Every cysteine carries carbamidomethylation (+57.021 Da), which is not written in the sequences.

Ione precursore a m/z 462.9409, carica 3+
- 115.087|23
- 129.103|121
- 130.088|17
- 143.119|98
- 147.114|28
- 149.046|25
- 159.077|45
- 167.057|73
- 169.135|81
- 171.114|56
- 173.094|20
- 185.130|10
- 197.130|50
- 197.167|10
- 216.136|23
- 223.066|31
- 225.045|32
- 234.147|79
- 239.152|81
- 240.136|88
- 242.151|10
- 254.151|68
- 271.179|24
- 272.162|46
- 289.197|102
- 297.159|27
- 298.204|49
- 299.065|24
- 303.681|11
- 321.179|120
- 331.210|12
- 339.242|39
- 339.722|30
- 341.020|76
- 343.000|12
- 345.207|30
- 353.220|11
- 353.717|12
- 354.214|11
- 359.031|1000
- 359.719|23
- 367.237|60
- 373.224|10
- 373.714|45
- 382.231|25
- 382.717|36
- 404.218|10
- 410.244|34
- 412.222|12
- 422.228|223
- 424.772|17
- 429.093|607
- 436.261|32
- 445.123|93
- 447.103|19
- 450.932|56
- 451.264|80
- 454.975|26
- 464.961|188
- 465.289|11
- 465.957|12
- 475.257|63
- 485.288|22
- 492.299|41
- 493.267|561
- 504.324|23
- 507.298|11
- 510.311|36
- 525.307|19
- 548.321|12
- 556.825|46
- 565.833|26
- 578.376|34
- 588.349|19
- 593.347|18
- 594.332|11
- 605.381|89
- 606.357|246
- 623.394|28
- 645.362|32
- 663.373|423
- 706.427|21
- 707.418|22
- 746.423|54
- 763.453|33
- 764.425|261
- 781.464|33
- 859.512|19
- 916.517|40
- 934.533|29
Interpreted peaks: 129.103 = y1-H2O; 130.088 = y1-NH3; 143.119 = internal GL-CO; 147.114 = y1; 159.077 = internal TG; 169.135 = internal PV-CO; 171.114 = internal GL; 173.094 = internal AT; 185.130 = internal LA; 197.130 = internal PV; 216.136 = y2-H2O; 234.147 = y2; 239.152 = b2-H2O; 240.136 = b2-NH3; 242.151 = internal GLA; 254.151 = internal PVG; 272.162 = internal GLT; 303.681 = y6 2+; 321.179 = y3; 345.207 = y11 3+; 353.717 = b7-H2O 2+; 354.214 = b3; 367.237 = internal PVGL; 373.714 = y8-H2O 2+; 382.231 = b8-H2O 2+; 382.717 = y8 2+; 404.218 = y4-H2O; 422.228 = y4; 436.261 = b4-NH3; 475.257 = y5-H2O; 492.299 = b5-H2O; 493.267 = y5; 510.311 = b5; 525.307 = b11-NH3 2+; 556.825 = y12-H2O 2+; 565.833 = y12 2+; 588.349 = y6-H2O; 605.381 = b6-H2O; 606.357 = y6; 623.394 = b6; 645.362 = y7-H2O; 663.373 = y7; 706.427 = b7-H2O; 707.418 = b7-NH3; 746.423 = y8-H2O; 763.453 = b8-H2O; 764.425 = y8; 781.464 = b8; 859.512 = y9-H2O; 916.517 = y10-H2O; 934.533 = y10
Sequence: QKPVGLTGLATSSK (prob. 0.99)
Modifications: none
Elemental formula: C60H107N17O20
Bond coverage: 12 of 13
Taxon: Homo sapiens
Measured neutral mass: 1385.801 Da

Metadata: Sampled organism(s): Homo sapiens. Precursor fragmentation: HCD.